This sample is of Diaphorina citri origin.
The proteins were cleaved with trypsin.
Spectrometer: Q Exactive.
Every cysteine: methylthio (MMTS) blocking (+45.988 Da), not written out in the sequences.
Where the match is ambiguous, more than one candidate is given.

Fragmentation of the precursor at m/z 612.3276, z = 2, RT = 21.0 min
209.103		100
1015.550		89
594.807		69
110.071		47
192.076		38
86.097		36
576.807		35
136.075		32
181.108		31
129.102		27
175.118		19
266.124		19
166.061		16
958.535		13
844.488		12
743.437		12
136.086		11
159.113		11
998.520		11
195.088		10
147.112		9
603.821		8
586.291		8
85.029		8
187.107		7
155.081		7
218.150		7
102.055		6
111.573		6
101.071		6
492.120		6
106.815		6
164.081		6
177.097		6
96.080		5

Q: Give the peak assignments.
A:
- 209.103: b2
- 1015.550: y9
- 110.071: Imm-H
- 86.097: Imm-L/I
- 576.807: y10^2+
- 181.108: a2
- 175.118: y1
- 266.124: b3
- 958.535: y8
- 844.488: y7
- 743.437: y6
- 998.520: y9-NH3
- 195.088: internal HG
- 102.055: Imm-E

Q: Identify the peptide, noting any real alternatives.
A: AHGNTEVLNIR (prob. 0.99)